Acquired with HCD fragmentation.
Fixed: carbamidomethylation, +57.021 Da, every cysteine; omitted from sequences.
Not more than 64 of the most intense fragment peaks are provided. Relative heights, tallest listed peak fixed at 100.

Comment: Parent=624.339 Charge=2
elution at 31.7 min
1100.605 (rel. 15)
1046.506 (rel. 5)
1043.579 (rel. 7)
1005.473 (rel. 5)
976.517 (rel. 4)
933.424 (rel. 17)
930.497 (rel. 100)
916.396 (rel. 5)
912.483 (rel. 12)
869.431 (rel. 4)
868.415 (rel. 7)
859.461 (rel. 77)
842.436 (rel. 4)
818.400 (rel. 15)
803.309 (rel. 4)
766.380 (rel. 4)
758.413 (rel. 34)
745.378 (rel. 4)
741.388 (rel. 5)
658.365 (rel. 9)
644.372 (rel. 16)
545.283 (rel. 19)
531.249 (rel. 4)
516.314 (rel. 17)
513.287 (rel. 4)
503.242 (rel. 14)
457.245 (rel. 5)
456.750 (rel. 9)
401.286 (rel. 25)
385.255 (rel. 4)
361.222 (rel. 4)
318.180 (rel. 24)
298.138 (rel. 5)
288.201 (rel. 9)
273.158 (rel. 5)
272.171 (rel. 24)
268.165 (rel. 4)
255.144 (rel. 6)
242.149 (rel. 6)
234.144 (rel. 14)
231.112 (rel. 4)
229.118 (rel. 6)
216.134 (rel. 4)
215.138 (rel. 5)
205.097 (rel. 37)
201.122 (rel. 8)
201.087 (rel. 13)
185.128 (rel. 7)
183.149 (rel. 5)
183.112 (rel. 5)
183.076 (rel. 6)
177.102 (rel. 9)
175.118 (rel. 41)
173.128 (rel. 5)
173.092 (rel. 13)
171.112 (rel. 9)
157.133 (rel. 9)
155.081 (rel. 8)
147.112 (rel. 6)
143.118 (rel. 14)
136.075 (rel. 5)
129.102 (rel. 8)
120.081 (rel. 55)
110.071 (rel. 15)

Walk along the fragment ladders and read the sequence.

The precursor has m/z 624.339 and charge 2+, which gives a neutral mass of 1246.663 Da.

Stepping through the y ions from the C-terminus, beginning from water plus a proton (19.018):
y1 175.118: +156.100 = R
y2 288.201: +113.083 = L/I
y3 401.286: +113.085 = L/I
y4 516.314: +115.028 = D
y5 644.372: +128.058 = Q
y6 758.413: +114.041 = N
y7 859.461: +101.048 = T
y8 930.497: +71.036 = A
y9 1043.579: +113.082 = L/I
y10 1100.605: +57.026 = G
Gap from the last y ion to MH+: 147.07 = F

Take a proton (1.007) as the start and read the b series from the N-terminus:
b2 205.097: +204.090 = a gap that could be F + G
b3 318.180: +113.083 = L/I

The matched peptide is FGIATNQDLIR, calculated mass 1246.667 Da. The mass differences alone cannot distinguish L from I.

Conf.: near certain, 99%
Annotated peaks:
120.08  imm F
143.12  int. GI-CO
155.08  int. AT-H2O
157.13  int. IA-CO
171.11  int. GI
173.09  int. AT
175.12  y1
177.10  a2
185.13  int. IA
201.12  int. DL-CO
205.10  b2
229.12  int. DL
242.15  int. GIA
288.20  y2
318.18  b3
401.29  y3
456.75  y8-H2O^2+
513.29  y9-H2O^2+
516.31  y4
644.37  y5
741.39  y6-NH3
758.41  y6
842.44  y7-NH3
859.46  y7
912.48  y8-H2O
930.50  y8
1043.58  y9
1100.61  y10